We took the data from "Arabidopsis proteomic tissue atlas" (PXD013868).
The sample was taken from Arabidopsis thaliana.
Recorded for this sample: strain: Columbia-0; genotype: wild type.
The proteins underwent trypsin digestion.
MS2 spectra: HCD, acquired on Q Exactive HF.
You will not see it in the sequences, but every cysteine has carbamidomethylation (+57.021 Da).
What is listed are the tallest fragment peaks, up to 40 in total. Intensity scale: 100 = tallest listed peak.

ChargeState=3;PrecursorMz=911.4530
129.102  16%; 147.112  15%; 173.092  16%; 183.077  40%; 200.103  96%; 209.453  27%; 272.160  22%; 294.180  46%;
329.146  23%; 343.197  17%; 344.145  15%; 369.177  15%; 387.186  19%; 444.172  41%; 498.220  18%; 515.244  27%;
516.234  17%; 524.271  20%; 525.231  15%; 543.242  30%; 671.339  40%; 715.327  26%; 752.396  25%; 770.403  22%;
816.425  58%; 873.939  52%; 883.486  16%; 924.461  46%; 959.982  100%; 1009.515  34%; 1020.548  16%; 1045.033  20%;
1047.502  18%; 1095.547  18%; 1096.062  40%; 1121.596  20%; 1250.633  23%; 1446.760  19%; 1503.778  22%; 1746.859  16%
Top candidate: AQEDVTAVATN(+0.98)GAGPVETHLVFTEFK
Confidence: 0.99
Mods: deamidation on N11; Cleavages seen: 21 of 25; Measured neutral mass: 2731.337 Da
Fragment assignments: 129.10 is y1-H2O, 147.11 is y1, 173.09 is internal TA, 183.08 is b2-NH3, 200.10 is b2, 272.16 is internal VTA, 294.18 is y2, 329.15 is b3, 343.20 is internal TAVA, 344.15 is internal EDV, 387.19 is internal DVTA, 444.17 is b4, 515.24 is a5, 524.27 is y4, 525.23 is b5-H2O, 543.24 is b5, 671.34 is y5, 715.33 is b7, 752.40 is y13^2, 770.40 is y6, 816.43 is y15^2, 873.94 is y16^2, 883.49 is y7, 924.46 is y17^2, 959.98 is y18^2, 1009.52 is y19^2, 1020.55 is y8, 1045.03 is y20^2, 1095.55 is y21^2, 1121.60 is y9, 1250.63 is y10, 1446.76 is y12, 1503.78 is y13, 1746.86 is y16